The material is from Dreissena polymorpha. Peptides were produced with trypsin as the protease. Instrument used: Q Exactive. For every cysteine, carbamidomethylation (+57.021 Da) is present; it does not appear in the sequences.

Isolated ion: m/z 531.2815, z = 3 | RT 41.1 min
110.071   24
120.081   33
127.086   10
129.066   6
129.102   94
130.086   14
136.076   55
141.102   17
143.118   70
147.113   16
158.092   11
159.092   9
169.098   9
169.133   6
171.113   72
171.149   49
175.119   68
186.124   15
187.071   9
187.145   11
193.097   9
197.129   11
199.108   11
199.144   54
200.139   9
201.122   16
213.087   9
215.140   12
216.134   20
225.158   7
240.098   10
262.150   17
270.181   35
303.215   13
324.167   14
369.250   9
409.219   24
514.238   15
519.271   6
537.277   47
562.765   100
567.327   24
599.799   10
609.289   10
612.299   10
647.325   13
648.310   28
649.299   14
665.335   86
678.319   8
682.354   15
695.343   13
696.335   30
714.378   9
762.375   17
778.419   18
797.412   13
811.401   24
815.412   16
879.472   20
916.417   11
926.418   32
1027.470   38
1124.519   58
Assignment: AVVVVPTDEDYKTR
P(correct): 0.98
Elemental formula: C70H114N18O24; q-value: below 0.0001; Source protein: B30.2/SPRY domain-containing protein (DPMN_094977, A0A9D4R3C2); Species: Dreissena polymorpha; Neutral mass: 1590.823 Da; Order not shown by the fragments: A1-V2, Y11-T13
Fragment assignments: 562.765 [y9(2+)], 171.113 [b2], 143.118 [a2], 175.119 [y1], 1124.519 [y9], 136.076 [imm. Y], 199.144 [internal VV], 171.149 [internal VV-CO], 1027.470 [y8], 270.181 [b3], 926.418 [y7], 567.327 [y4], 811.401 [y6], 682.354 [y5], 514.238 [y8(2+)], 197.129 [internal VP], 158.092 [y1-NH3], 199.108 [internal PT], 612.299 [y10(2+)], 369.250 [b4], 169.133 [internal VP-CO]
Likely interfering peptide: SKLGEAQTLQQFSR/3 at m/z 531.62, with 216.134 [b2], 262.150 [y2], 409.219 [y3], 537.277 [y4], 665.335 [y5], 714.378 [b7], 778.419 [y6], 879.472 [y7]